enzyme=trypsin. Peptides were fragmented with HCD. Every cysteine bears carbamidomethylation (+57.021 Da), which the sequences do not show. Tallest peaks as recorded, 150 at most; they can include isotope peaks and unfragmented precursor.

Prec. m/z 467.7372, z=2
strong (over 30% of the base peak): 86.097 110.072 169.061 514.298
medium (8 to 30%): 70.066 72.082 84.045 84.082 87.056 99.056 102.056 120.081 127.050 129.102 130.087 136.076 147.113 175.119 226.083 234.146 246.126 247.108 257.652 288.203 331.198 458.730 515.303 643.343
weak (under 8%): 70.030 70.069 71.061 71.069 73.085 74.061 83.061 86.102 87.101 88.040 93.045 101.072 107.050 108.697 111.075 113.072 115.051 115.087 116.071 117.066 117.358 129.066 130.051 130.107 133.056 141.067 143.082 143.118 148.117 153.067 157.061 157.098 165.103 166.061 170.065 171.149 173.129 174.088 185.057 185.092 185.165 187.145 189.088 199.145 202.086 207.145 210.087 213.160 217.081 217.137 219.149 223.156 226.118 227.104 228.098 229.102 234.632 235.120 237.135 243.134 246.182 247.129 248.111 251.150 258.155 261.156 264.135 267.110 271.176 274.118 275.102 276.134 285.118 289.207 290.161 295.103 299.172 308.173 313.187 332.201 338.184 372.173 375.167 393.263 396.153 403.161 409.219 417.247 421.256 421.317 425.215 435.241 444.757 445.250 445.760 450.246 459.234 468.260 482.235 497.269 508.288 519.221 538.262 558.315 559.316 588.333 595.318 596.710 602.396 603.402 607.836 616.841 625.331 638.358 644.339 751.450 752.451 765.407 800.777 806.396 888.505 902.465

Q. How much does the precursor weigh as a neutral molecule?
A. The value is 933.460 Da, the product of (m/z − 1.00728) and 2.

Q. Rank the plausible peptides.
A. QYEPEIR
Est. probability: 0.99

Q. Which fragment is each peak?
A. immonium P (70.066) | immonium P iso1 (71.069) | immonium E-H2O (84.045) | immonium L/I (86.097) | immonium L/I iso1 (87.101) | a1 (101.072) | immonium E (102.056) | immonium Y (136.076) | y1 (175.119) | y4²⁺ (257.652) | y4²⁺ iso1 (258.155) | a2 (264.135) | y2-NH3 (271.176) | b2-H2O (274.118) | b2-NH3 (275.102) | y2 (288.203) | y2 iso1 (289.207) | b3-H2O (403.161) | y3 (417.247) | precursor-H2O²⁺ (458.730) | precursor-H2O²⁺ iso1 (459.234) | y4-NH3 (497.269) | y4 (514.298) | y4 iso1 (515.303) | y5-H2O (625.331) | y5 (643.343) | y6 (806.396)

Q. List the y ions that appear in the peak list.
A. y1, y2, y3, y4, y5 and y6.

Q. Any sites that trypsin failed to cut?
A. No.